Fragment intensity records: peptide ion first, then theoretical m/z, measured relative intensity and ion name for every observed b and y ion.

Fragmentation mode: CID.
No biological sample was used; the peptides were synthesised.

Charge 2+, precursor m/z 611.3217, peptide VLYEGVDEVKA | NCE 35
1. 213.160   208 = b2
2. 218.150   123 = y2
3. 281.148   2 = y5++
4. 317.218   88 = y3
5. 359.193   8 = y7++
6. 376.223   90 = b3
7. 446.261   59 = y4
8. 505.245   613 = y9++
9. 505.266   613 = b4
10. 561.288   275 = y5
11. 562.287   117 = b5
12. 566.798   68 = b10++
13. 660.356   52 = y6
14. 661.356   220 = b6
15. 717.378   410 = y7
16. 776.383   38 = b7
17. 846.420   325 = y8
18. 905.425   86 = b8
19. 1004.494   376 = b9
20. 1009.484   999 = y9
21. 1122.568   28 = y10
22. 1132.589   11 = b10

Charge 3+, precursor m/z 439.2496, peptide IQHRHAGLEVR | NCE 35
1. 175.119   37 = y1
2. 202.119   1 = y3++
3. 242.150   102 = b2
4. 258.661   13 = y4++
5. 268.159   6 = b4++
6. 274.187   410 = y2
7. 287.171   2 = y5++
8. 322.690   112 = y6++
9. 336.688   104 = b5++
10. 372.207   122 = b6++
11. 379.209   32 = b3
12. 391.219   65 = y7++
13. 400.717   31 = b7++
14. 403.230   55 = y3
15. 457.259   72 = b8++
16. 469.270   131 = y8++
17. 516.314   37 = y4
18. 521.781   393 = b9++
19. 535.310   42 = b4
20. 537.799   999 = y9++
21. 571.315   43 = b10++
22. 573.336   180 = y5
23. 601.829   253 = y10++
24. 644.373   106 = y6
25. 672.369   42 = b5
26. 743.406   3 = b6
27. 781.432   20 = y7
28. 800.427   2 = b7
29. 913.511   1 = b8
30. 937.533   1 = y8
31. 1042.554   1 = b9

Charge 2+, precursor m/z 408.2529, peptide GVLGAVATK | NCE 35
1. 147.113   26 = y1
2. 157.097   261 = b2
3. 245.155   3 = y5++
4. 248.160   47 = y2
5. 270.181   302 = b3
6. 319.198   61 = y3
7. 327.203   57 = b4
8. 330.208   733 = y7++
9. 379.742   4 = y8++
10. 398.240   205 = b5
11. 418.266   109 = y4
12. 489.303   94 = y5
13. 497.308   61 = b6
14. 546.325   742 = y6
15. 568.345   57 = b7
16. 659.409   999 = y7
17. 669.393   71 = b8

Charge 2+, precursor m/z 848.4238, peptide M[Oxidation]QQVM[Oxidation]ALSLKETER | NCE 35
1. 276.101   94 = b2
2. 304.162   36 = y2
3. 404.160   286 = b3
4. 405.209   313 = y3
5. 488.277   17 = y8++
6. 503.228   282 = b4
7. 523.796   18 = y9++
8. 534.252   493 = y4
9. 597.313   38 = y10++
10. 646.323   73 = b11++
11. 646.848   56 = y11++
12. 650.264   121 = b5
13. 662.347   505 = y5
14. 696.847   56 = b12++
15. 710.877   355 = y12++
16. 721.301   107 = b6
17. 761.368   53 = b13++
18. 775.431   579 = y6
19. 834.385   198 = b7
20. 862.463   999 = y7
21. 921.417   67 = b8
22. 975.547   515 = y8
23. 1034.501   123 = b9
24. 1046.584   564 = y9
25. 1162.596   49 = b10
26. 1193.620   708 = y10
27. 1291.638   231 = b11
28. 1292.688   452 = y11
29. 1392.686   36 = b12
30. 1420.746   216 = y12
31. 1521.729   131 = b13
32. 1548.805   7 = y13

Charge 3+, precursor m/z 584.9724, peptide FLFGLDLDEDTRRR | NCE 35
1. 175.119   4 = y1
2. 244.164   1 = y3++
3. 261.160   97 = b2
4. 294.688   16 = y4++
5. 331.220   1 = y2
6. 352.202   8 = y5++
7. 408.228   27 = b3
8. 416.723   54 = y6++
9. 465.250   12 = b4
10. 474.236   13 = y7++
11. 487.321   1 = y3
12. 530.778   61 = y8++
13. 578.334   1 = b5
14. 588.292   5 = y9++
15. 588.369   5 = y4
16. 644.834   44 = y10++
17. 673.345   209 = y11++
18. 693.361   7 = b6
19. 703.396   2 = y5
20. 711.849   1 = b12++
21. 746.879   999 = y12++
22. 789.899   9 = b13++
23. 803.421   55 = y13++
24. 806.445   2 = b7
25. 832.438   5 = y6
26. 921.472   8 = b8
27. 1050.514   1 = b9
28. 1060.549   1 = y8
29. 1165.541   2 = b10
30. 1266.589   1 = b11

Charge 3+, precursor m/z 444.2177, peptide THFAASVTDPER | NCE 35
1. 175.119   24 = y1
2. 193.595   1 = b3++
3. 201.111   87 = y3++
4. 229.113   2 = b4++
5. 239.114   15 = b2
6. 258.624   199 = y4++
7. 264.632   3 = b5++
8. 304.162   22 = y2
9. 308.148   27 = b6++
10. 309.148   335 = y5++
11. 357.682   354 = b7++
12. 358.682   158 = y6++
13. 386.182   13 = b3
14. 401.214   501 = y3
15. 402.198   119 = y7++
16. 408.206   552 = b8++
17. 437.717   24 = y8++
18. 457.219   200 = b4
19. 465.719   519 = b9++
20. 473.235   1 = y9++
21. 514.246   7 = b10++
22. 516.241   351 = y4
23. 528.257   49 = b5
24. 546.770   8 = y10++
25. 578.767   28 = b11++
26. 615.289   85 = b6
27. 615.299   85 = y11++
28. 617.289   999 = y5
29. 714.357   199 = b7
30. 716.357   28 = y6
31. 815.405   20 = b8
32. 874.427   2 = y8
33. 930.432   28 = b9
34. 945.464   4 = y9

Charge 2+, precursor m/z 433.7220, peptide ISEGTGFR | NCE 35
1. 175.119   32 = y1
2. 201.123   390 = b2
3. 240.632   5 = y4++
4. 322.187   32 = y2
5. 330.166   47 = b3
6. 333.664   31 = y6++
7. 377.180   29 = y7++
8. 379.209   167 = y3
9. 387.187   43 = b4
10. 480.257   80 = y4
11. 488.235   36 = b5
12. 537.278   460 = y5
13. 545.257   5 = b6
14. 666.321   999 = y6
15. 692.325   10 = b7
16. 753.353   470 = y7

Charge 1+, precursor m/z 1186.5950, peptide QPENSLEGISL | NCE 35
1. 355.161   19 = b3
2. 389.239   32 = y4
3. 469.204   12 = b4
4. 518.282   11 = y5
5. 556.236   22 = b5
6. 631.366   23 = y6
7. 669.320   37 = b6
8. 718.398   21 = y7
9. 798.363   169 = b7
10. 832.441   21 = y8
11. 855.384   81 = b8
12. 961.484   38 = y9
13. 968.468   999 = b9
14. 1055.500   390 = b10
15. 1058.536   27 = y10

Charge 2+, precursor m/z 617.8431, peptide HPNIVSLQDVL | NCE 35
1. 231.170   8 = y2
2. 235.119   9 = b2
3. 281.161   1 = b5++
4. 324.677   1 = b6++
5. 346.197   8 = y3
6. 349.162   1 = b3
7. 381.219   2 = b7++
8. 445.248   12 = b8++
9. 462.246   17 = b4
10. 474.256   34 = y4
11. 502.762   245 = b9++
12. 552.296   999 = b10++
13. 561.314   116 = b5
14. 587.340   15 = y5
15. 648.346   17 = b6
16. 674.372   48 = y6
17. 761.430   43 = b7
18. 773.440   7 = y7
19. 886.524   2 = y8
20. 889.489   51 = b8
21. 1000.567   5 = y9
22. 1004.516   117 = b9
23. 1103.584   9 = b10

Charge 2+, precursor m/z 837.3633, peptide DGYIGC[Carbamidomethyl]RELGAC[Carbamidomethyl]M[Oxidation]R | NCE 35
1. 322.154   6 = y2
2. 336.119   18 = b3
3. 449.203   19 = b4
4. 476.203   3 = b8++
5. 482.185   15 = y3
6. 506.225   4 = b5
7. 553.222   15 = y4
8. 561.256   6 = b10++
9. 584.755   22 = y9++
10. 596.774   18 = b11++
11. 610.244   40 = y5
12. 613.265   19 = y10++
13. 666.255   11 = b6
14. 676.790   4 = b12++
15. 723.328   74 = y6
16. 750.307   28 = b13++
17. 751.339   38 = y12++
18. 779.850   999 = y13++
19. 822.356   38 = b7
20. 852.370   10 = y7
21. 951.399   39 = b8
22. 1064.483   31 = b9
23. 1121.504   17 = b10
24. 1192.542   30 = b11
25. 1225.523   3 = y10
26. 1338.608   4 = y11
27. 1352.572   10 = b12
28. 1499.608   10 = b13

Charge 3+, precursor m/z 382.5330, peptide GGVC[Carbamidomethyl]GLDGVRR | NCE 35
1. 115.050   6 = b2
2. 166.114   1 = y2++
3. 175.119   17 = y1
4. 214.119   87 = b3
5. 244.159   123 = y4++
6. 301.672   161 = y5++
7. 331.220   10 = y2
8. 358.214   34 = y6++
9. 374.149   121 = b4
10. 386.725   16 = y7++
11. 430.288   6 = y3
12. 431.171   7 = b5
13. 466.740   999 = y8++
14. 486.240   7 = b10++
15. 487.310   21 = y4
16. 516.274   124 = y9++
17. 544.255   8 = b6
18. 602.337   3 = y5
19. 659.282   11 = b7
20. 815.372   1 = b9

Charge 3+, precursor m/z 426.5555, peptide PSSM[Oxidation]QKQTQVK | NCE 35
1. 147.113   41 = y1
2. 185.092   22 = b2
3. 238.147   7 = y4++
4. 246.181   46 = y2
5. 272.124   58 = b3
6. 302.177   84 = y5++
7. 338.160   49 = b6++
8. 366.224   68 = y6++
9. 374.240   55 = y3
10. 402.189   167 = b7++
11. 452.713   45 = b8++
12. 475.287   164 = y4
13. 503.771   68 = y8++
14. 516.743   144 = b9++
15. 547.218   568 = b5
16. 547.287   568 = y9++
17. 566.277   183 = b10++
18. 590.803   999 = y10++
19. 603.346   199 = y5
20. 675.313   71 = b6
21. 731.441   27 = y6
22. 803.372   14 = b7
23. 859.500   5 = y7

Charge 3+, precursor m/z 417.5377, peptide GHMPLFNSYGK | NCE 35
1. 147.113   53 = y1
2. 184.102   26 = y3++
3. 195.088   5 = b2
4. 204.134   31 = y2
5. 212.094   9 = b4++
6. 227.618   15 = y4++
7. 268.636   131 = b5++
8. 284.640   236 = y5++
9. 326.128   37 = b3
10. 342.170   999 = b6++
11. 358.174   297 = y6++
12. 367.198   123 = y3
13. 399.192   306 = b7++
14. 423.181   129 = b4
15. 442.708   81 = b8++
16. 454.230   282 = y4
17. 463.243   10 = y8++
18. 528.763   11 = y9++
19. 536.265   409 = b5
20. 568.273   618 = y5
21. 683.333   136 = b6
22. 715.341   144 = y6
23. 797.376   15 = b7